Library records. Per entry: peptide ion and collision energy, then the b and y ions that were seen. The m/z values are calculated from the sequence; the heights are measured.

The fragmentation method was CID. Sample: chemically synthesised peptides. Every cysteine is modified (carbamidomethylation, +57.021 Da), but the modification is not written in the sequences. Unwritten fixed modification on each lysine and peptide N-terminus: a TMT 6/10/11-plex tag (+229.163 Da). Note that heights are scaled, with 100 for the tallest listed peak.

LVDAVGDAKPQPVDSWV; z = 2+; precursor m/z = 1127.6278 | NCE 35
343.254;2 (b1)
442.323;5 (b2)
506.225;1 (y4)
557.350;46 (b3)
605.293;1 (y5)
628.387;9 (b4)
664.403;6 (b9++)
702.346;11 (y6)
712.929;3 (b10++)
727.455;12 (b5)
764.404;1 (y12++)
776.959;19 (b11++)
784.477;4 (b6)
825.485;1 (b12++)
830.404;1 (y7)
849.457;3 (y14++)
875.019;16 (b13++)
899.504;50 (b7)
906.970;1 (y15++)
927.457;16 (y8)
932.533;100 (b14++)
956.504;2 (y16++)
970.541;15 (b8)
976.049;19 (b15++)
1069.088;27 (b16++)
1284.715;8 (y9)
1327.799;31 (b9)
1355.752;23 (y10)
1470.779;1 (y11)
1527.800;6 (y12)
1552.910;9 (b11)
1697.906;8 (y14)
1812.933;3 (y15)
1912.001;1 (y16)

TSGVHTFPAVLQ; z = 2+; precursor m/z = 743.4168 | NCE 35
260.160;2 (y2)
359.229;1 (y3)
406.727;4 (b6++)
456.751;1 (y8++)
480.261;11 (b7++)
527.319;27 (y5)
528.787;8 (b8++)
564.306;23 (b9++)
574.340;5 (b4)
613.840;100 (b10++)
670.382;92 (b11++)
674.387;7 (y6)
711.399;21 (b5)
775.435;1 (y7)
812.446;10 (b6)
912.494;3 (y8)
959.515;46 (b7)
1127.605;3 (b9)
1226.673;5 (b10)
1339.757;2 (b11)

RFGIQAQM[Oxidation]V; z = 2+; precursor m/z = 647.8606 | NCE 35
265.122;6 (y2)
352.226;4 (b4++)
386.271;8 (b1)
393.180;3 (y3)
416.256;8 (b5++)
451.774;8 (b6++)
464.217;3 (y4)
515.803;74 (b7++)
533.340;4 (b2)
589.321;100 (b8++)
592.276;3 (y5)
703.445;10 (b4)
705.360;1 (y6)
762.381;5 (y7)
831.504;14 (b5)
902.541;16 (b6)
909.450;4 (y8)
1030.599;17 (b7)

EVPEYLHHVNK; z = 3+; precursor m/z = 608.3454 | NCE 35
359.213;7 (b1)
363.727;51 (y4++)
376.276;19 (y1)
432.256;31 (y5++)
458.281;15 (b2)
488.798;4 (y6++)
490.319;94 (y2)
549.295;38 (b7++)
555.334;3 (b3)
570.330;35 (y7++)
589.387;100 (y3)
617.825;47 (b8++)
634.851;2 (y8++)
667.359;55 (b9++)
683.377;15 (y9++)
684.377;31 (b4)
724.380;15 (b10++)
726.446;63 (y4)
732.912;11 (y10++)
847.440;23 (b5)
863.505;7 (y5)
960.524;69 (b6)
1097.583;32 (b7)

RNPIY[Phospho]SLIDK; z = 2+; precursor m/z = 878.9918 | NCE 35
376.276;78 (y1)
386.271;14 (b1)
402.755;1 (y5++)
491.303;12 (y2)
500.314;24 (b2)
524.270;1 (y6++)
597.367;2 (b3)
604.387;7 (y3)
691.358;5 (b9++)
710.451;7 (b4)
717.471;5 (y4)
804.503;12 (y5)
953.481;8 (b5)
1040.513;3 (b6)
1047.532;5 (y6)
1153.597;5 (b7)
1160.617;4 (y7)
1257.669;42 (y8)
1266.681;13 (b8)
1371.712;19 (y9)
1381.708;100 (b9)

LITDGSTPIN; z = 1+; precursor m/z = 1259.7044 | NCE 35
456.338;9 (b2)
557.386;7 (b3)
672.413;91 (b4)
729.434;9 (b5)
804.373;2 (y8)
816.466;29 (b6)
917.457;100 (y9)
1014.567;3 (b8)
1127.651;69 (b9)

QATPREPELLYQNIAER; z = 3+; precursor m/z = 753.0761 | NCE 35
304.162;3 (y2)
358.229;21 (b1)
365.696;6 (y6++)
375.199;6 (y3)
392.237;24 (b5++)
429.266;18 (b2)
447.227;3 (y7++)
456.759;59 (b6++)
488.283;7 (y4)
503.769;3 (y8++)
505.285;6 (b7++)
530.314;43 (b3)
560.311;4 (y9++)
569.806;69 (b8++)
602.326;21 (y5)
626.348;29 (b9++)
627.366;7 (b4)
673.359;7 (y11++)
682.890;56 (b10++)
730.384;24 (y6)
764.422;18 (b11++)
828.451;43 (b12++)
864.457;12 (y14++)
885.473;90 (b13++)
893.448;40 (y7)
912.510;3 (b6)
914.981;9 (y15++)
942.015;35 (b14++)
950.500;57 (y16++)
977.533;26 (b15++)
1006.532;34 (y8)
1009.563;1 (b7)
1042.055;100 (b16++)
1119.616;38 (y9)
1138.605;3 (b8)
1248.658;3 (y10)
1251.689;4 (b9)
1345.711;35 (y11)
1474.754;7 (y12)
1655.895;1 (b12)

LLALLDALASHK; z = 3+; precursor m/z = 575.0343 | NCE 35
257.171;38 (y2++)
300.687;39 (y3++)
336.206;33 (y4++)
343.254;8 (b1)
376.276;90 (y1)
392.748;16 (y5++)
428.266;79 (y6++)
456.338;6 (b2)
485.780;7 (y7++)
513.335;88 (y2)
527.375;36 (b3)
542.322;3 (y8++)
600.367;100 (y3)
634.382;4 (y10++)
640.460;67 (b4)
671.404;70 (y4)
674.414;18 (b11++)
690.924;8 (y11++)
753.544;11 (b5)
784.488;30 (y5)
855.525;2 (y6)
868.570;67 (b6)
939.608;74 (b7)
970.552;3 (y7)
1052.692;18 (b8)
1123.729;12 (b9)
1210.761;9 (b10)

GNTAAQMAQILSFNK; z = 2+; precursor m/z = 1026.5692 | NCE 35
376.276;15 (y1)
401.235;11 (b2)
490.319;29 (y2)
502.282;23 (b3)
573.319;43 (b4)
575.345;2 (y8++)
637.387;29 (y3)
644.357;37 (b5)
724.419;86 (y4)
772.415;79 (b6)
837.503;100 (y5)
883.477;1 (y14++)
903.456;52 (b7)
950.587;48 (y6)
974.493;55 (b8)
1078.646;41 (y7)
1102.551;76 (b9)
1149.683;60 (y8)
1215.635;64 (b10)
1280.723;38 (y9)
1328.719;59 (b11)
1408.782;27 (y10)
1415.751;23 (b12)
1479.819;34 (y11)
1550.856;23 (y12)
1562.820;3 (b13)
1651.904;5 (y13)
1676.863;16 (b14)
1765.947;2 (y14)

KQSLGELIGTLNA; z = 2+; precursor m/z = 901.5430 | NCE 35
475.251;1 (y5)
551.337;17 (b6++)
587.428;5 (b1)
588.335;4 (y6)
607.879;45 (b7++)
664.421;64 (b8++)
692.932;30 (b9++)
701.419;3 (y7)
715.487;12 (b2)
743.456;69 (b10++)
799.998;42 (b11++)
802.519;5 (b3)
830.462;5 (y8)
857.019;100 (b12++)
887.483;4 (y9)
915.603;4 (b4)
972.624;2 (b5)
1101.667;11 (b6)
1214.751;12 (b7)
1215.658;10 (y12)
1327.835;13 (b8)
1384.856;3 (b9)
1485.904;2 (b10)

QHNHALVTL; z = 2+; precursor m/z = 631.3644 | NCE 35
233.150;2 (y2)
373.698;11 (b4++)
409.217;45 (b5++)
445.302;1 (y4)
452.754;2 (y8++)
465.759;100 (b6++)
495.288;2 (b2)
515.293;93 (b7++)
516.339;41 (y5)
565.817;30 (b8++)
609.331;6 (b3)
653.398;1 (y6)
746.390;6 (b4)
767.441;1 (y7)
817.427;8 (b5)
930.511;4 (b6)
1029.579;1 (b7)

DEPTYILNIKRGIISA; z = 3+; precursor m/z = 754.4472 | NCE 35
345.197;41 (b1)
474.240;52 (b2)
487.321;1 (y7++)
543.863;5 (y8++)
571.292;3 (b3)
600.885;29 (y9++)
616.378;11 (y6)
657.427;51 (y10++)
672.340;19 (b4)
713.969;8 (y11++)
795.501;7 (y12++)
823.482;20 (b10++)
835.404;52 (b5)
846.024;3 (y13++)
894.551;99 (y14++)
901.532;4 (b11++)
930.043;7 (b12++)
948.488;36 (b6)
959.072;100 (y15++)
973.636;20 (y7)
986.585;16 (b13++)
1043.127;15 (b14++)
1061.572;12 (b7)
1086.720;5 (y8)
1175.615;9 (b8)
1200.763;13 (y9)
1288.699;3 (b9)
1313.847;9 (y10)
1426.931;3 (y11)

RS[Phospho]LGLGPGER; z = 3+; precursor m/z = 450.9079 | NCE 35
175.119;2 (y1)
193.639;2 (b1++)
277.138;4 (b2++)
361.183;1 (y3)
362.191;8 (b4++)
418.733;100 (b5++)
458.236;3 (y4)
515.257;10 (y5)
588.802;4 (b9++)
628.341;3 (y6)
685.363;4 (y7)
798.447;3 (y8)